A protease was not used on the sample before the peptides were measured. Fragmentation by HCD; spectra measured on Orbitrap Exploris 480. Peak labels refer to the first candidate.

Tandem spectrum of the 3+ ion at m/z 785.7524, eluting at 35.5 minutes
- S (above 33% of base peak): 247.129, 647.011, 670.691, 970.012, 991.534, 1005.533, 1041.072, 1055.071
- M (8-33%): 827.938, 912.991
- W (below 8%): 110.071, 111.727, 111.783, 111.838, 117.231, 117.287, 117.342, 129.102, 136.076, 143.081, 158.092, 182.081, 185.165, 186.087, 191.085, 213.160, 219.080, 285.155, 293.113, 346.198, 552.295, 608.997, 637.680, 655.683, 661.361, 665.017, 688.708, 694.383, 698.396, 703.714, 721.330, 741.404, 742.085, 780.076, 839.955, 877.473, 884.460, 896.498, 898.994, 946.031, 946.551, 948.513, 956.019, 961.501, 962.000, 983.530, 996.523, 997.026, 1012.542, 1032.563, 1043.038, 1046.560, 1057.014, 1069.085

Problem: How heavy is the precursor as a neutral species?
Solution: The calculation (m/z − 1.00728) × 3 returns 2354.235 Da.

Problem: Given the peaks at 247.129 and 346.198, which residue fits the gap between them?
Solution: Subtraction gives 99.069, which matches the residue mass of valine (V) (99.068).

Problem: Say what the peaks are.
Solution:
ion	m/z
internal AN-CO	158.09
internal VL-CO	185.17
internal AN	186.09
a2	191.09
internal VL	213.16
b2	219.08
y2	247.13
internal VAN	285.16
y3	346.20
b12^2+	698.40
precursor-NH3^3+	780.08
b15^2+	827.94
b16^2+	877.47
y17^2+	884.46
b17^2+	912.99
b18-NH3^2+	961.50
b18-NH3^2+ 13C	962.00
b18^2+	970.01
b19-H2O^2+	996.52
b19-NH3^2+	997.03
b19^2+	1005.53
y19^2+	1012.54
b20-NH3^2+	1046.56
b20^2+	1055.07
y20^2+	1069.09

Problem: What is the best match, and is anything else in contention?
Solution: SMIKKPRPTRAEGSDVANAVLD
Reliability: high
Other possibilities: none in contention

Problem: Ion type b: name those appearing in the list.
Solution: b2, b12, b15, b16, b17, b18, b19 and b20.